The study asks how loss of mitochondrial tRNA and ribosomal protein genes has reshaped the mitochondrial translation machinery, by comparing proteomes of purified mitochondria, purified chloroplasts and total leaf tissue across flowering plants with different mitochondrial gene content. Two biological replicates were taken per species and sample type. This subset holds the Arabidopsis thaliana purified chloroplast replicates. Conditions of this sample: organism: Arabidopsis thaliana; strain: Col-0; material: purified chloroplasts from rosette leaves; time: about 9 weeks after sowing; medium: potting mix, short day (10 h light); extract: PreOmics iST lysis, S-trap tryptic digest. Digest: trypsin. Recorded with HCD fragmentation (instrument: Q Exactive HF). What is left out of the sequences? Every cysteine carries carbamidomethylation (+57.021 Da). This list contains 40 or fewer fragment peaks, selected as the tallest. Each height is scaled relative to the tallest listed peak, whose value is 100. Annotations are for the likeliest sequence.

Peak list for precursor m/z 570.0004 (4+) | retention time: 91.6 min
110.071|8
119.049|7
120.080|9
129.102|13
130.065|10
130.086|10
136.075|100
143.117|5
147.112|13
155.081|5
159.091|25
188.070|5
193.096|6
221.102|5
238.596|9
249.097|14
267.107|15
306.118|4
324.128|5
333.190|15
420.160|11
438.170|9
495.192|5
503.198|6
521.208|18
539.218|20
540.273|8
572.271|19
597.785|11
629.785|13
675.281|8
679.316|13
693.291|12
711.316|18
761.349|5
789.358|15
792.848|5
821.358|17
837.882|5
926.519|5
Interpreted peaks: 147.112 [y1]; 333.190 [y2]; 572.271 [y8(2+)]; 629.785 [y9(2+)]; 711.316 [y10(2+)]; 792.848 [y11(2+)]; 821.358 [y12(2+)]; 267.107 [b2]; 324.128 [b3]; 438.170 [b4]; 539.218 [b5]; 693.291 [b7]; 129.102 [y1-18]; 130.086 [y1-17]; 540.273 [y8-64(2+)]; 597.785 [y9-64(2+)]; 679.316 [y10-64(2+)]; 789.358 [y12-64(2+)]; 249.097 [b2-18]; 306.118 [b3-18]; 420.160 [b4-18]; 521.208 [b5-18]; 675.281 [b7-18]; 155.081 [internal-PG]; 110.071 [imm. H]; 136.075 [imm. Y]; 159.091 [imm. W]
Candidate sequences:
* EHGNTPGYYDGRYWTM(+15.99)WK | very high
Modifications: oxidation on M16
Calculated monoisotopic mass: 2275.9745 Da
Precursor mass error: -0.9 ppm
Bond coverage: 11 of 17
Measured neutral mass: 2275.972 Da